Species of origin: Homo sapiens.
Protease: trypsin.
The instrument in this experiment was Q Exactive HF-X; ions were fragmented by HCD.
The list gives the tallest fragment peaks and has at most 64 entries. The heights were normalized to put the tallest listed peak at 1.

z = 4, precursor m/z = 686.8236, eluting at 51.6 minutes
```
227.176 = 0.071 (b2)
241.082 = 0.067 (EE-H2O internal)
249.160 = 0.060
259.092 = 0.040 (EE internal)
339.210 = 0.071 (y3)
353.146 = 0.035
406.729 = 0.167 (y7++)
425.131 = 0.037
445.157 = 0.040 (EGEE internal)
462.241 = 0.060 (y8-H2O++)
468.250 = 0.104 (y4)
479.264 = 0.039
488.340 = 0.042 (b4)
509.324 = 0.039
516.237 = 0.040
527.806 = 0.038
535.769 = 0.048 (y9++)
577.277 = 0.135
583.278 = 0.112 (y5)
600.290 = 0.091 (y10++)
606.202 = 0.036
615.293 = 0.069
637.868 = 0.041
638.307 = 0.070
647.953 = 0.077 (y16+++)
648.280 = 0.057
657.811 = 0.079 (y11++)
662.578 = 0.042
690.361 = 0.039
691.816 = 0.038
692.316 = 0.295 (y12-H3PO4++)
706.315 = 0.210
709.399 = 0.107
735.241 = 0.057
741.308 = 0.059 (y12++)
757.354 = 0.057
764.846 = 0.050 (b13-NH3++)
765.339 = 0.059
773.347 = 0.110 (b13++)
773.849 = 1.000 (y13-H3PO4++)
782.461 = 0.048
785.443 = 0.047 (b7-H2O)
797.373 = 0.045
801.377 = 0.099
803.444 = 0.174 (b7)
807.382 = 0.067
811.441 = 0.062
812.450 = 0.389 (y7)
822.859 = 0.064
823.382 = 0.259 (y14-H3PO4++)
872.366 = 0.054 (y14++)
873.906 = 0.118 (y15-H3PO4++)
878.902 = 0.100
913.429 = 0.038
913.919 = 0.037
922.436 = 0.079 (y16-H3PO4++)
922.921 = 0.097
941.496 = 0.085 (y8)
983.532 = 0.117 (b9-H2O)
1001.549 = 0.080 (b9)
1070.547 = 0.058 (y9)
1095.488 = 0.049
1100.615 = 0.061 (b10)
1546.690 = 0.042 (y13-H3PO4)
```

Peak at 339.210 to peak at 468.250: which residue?
The gap equals 129.040 and corresponds to glutamate (E), which has a residue mass of 129.043.

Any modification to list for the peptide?
Yes. To report: a SILAC label on K3, phosphorylation on S12, a SILAC label on K18 and a heavy SILAC label on R23.

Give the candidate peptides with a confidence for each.
  LLK[Label:2H(4)]EGEEPTVYS[Phospho]DEEEPK[Label:2H(4)]DESAR[Label:13C(6)] (prob. 99%)